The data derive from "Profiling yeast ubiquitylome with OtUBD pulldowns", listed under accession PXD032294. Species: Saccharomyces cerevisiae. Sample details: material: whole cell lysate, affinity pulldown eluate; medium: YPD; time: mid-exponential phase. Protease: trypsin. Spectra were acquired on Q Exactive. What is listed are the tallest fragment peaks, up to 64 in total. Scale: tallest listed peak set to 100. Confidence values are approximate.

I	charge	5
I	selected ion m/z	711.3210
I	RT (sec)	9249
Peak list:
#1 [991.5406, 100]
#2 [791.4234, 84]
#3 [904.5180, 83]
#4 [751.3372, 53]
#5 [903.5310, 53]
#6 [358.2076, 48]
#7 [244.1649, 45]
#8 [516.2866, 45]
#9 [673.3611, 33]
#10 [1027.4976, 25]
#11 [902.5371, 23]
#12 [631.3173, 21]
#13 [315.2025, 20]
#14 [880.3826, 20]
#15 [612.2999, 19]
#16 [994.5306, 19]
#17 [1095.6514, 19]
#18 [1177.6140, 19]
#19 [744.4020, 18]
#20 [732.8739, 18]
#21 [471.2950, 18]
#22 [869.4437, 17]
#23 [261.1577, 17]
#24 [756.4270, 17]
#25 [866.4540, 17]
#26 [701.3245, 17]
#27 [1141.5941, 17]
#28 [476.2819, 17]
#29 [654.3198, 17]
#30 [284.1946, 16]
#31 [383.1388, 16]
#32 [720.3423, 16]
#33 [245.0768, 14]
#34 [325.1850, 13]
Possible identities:
1. EDFKKPQVGVGSC[Methylthio]WWSGNPC[Methylthio]NM[Oxidation]HLLDLNNR | very likely
Elemental formula: C152H230N44O45S5 | Theoretical neutral mass: 3551.5665 Da | Mass error: +0.6 ppm | Matched intensity: 22% | Backbone bonds with an ion: 8 of 29 | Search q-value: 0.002 | Source protein: Dihydroxy-acid dehydratase, mitochondrial (ILV3, P39522) | Location: 51-80 | Organism: Saccharomyces cerevisiae | Residues whose order the peaks leave open: E1-D2, F3-W15, S16-N18, P19-N21, H23-L24, L27-R30
Labelled peaks:
516.29: y4
631.32: y5
744.40: y6
994.53: y8
1141.59: y9
751.34: y12²⁺
880.38: y15²⁺
245.08: b2
325.19: int. PQV